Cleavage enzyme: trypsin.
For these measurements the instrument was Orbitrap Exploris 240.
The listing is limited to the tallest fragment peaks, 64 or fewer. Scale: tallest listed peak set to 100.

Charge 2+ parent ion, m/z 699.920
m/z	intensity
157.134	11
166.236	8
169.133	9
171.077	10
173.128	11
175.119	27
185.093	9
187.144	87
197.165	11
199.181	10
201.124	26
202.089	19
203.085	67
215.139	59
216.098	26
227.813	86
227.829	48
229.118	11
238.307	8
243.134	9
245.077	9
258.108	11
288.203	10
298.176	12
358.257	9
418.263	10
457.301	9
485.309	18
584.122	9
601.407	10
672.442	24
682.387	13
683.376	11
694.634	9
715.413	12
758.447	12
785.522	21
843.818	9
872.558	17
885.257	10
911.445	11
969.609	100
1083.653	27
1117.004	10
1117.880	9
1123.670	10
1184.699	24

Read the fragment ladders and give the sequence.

With m/z 699.920 and charge 2+, the precursor has a neutral mass of 1397.825 Da.

The y ions, taken from the C-terminus, build up from water plus a proton (19.018):
y1 175.119: +156.101 = R
y2 288.203: +113.084 = L/I
y? 601.407: +313.204 = a gap, not read here
y? 672.442: +71.035 = A
y? 785.522: +113.080 = L/I
y? 872.558: +87.036 = S
y? 969.609: +97.051 = P
y? 1083.653: +114.044 = N
y? 1184.699: +101.046 = T
From: last y ion; to: whole peptide (MH+); difference: 214.13 = a gap, perhaps L/I + T

What the steps support is (214.13 Da)TNPSLA(313.204 Da)LR; they leave the rest open. Each L may be isoleucine.

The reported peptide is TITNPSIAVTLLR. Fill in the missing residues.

214.13: TI, 214.132 by calculation
313.204: VTL, 313.200 by calculation
Total: 1397.824 Da calculated, 1397.825 Da from the precursor.

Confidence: 0.99
Ion assignments: int SI-CO (173.128) | y1 (175.119) | int PS (185.093) | a2 (187.144) | int SI (201.124) | b2 (215.139) | int TN (216.098) | y2 (288.203) | b3-H2O (298.176) | y9^2+ (485.309) | y5 (601.407) | y6 (672.442) | y7 (785.522) | y8 (872.558) | y9 (969.609) | y10 (1083.653) | y11 (1184.699)